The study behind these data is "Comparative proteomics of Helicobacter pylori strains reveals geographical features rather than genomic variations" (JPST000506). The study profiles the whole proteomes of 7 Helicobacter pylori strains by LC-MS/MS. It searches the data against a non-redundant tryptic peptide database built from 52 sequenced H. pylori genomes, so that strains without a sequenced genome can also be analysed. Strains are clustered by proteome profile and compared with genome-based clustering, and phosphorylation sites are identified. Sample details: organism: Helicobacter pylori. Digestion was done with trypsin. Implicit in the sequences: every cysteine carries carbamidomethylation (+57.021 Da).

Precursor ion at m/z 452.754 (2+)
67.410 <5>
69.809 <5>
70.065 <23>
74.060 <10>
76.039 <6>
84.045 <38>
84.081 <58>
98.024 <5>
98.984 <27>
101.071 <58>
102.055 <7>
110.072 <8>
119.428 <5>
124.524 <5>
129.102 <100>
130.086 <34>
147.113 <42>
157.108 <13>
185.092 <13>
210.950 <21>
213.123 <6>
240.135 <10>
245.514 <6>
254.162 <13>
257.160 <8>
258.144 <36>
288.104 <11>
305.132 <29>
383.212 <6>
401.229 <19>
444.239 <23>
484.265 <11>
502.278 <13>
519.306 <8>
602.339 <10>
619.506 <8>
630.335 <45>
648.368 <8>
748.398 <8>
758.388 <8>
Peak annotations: {"70.065": "Imm-P", "74.060": "Imm-T", "84.045": "Imm-Q-NH3", "84.081": "Imm-K-NH3", "101.071": "Imm-Q", "129.102": "y1-H2O", "130.086": "y1-NH3", "147.113": "y1", "254.162": "b2", "257.160": "y2-H2O", "258.144": "y2-NH3", "401.229": "b3", "444.239": "prec-NH3^2", "484.265": "b4-H2O", "502.278": "b4", "602.339": "a5", "630.335": "b5", "748.398": "y6", "758.388": "b6"}
Candidates:
  RPFTQQK - 0.99
PTMs: none | Molecular formula: C40H65N13O11 | Theoretical neutral mass: 903.4926 Da | Cleavages seen: 6 of 6 | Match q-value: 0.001 | Measured neutral mass: 903.493 Da | Residues the ladder does not order: none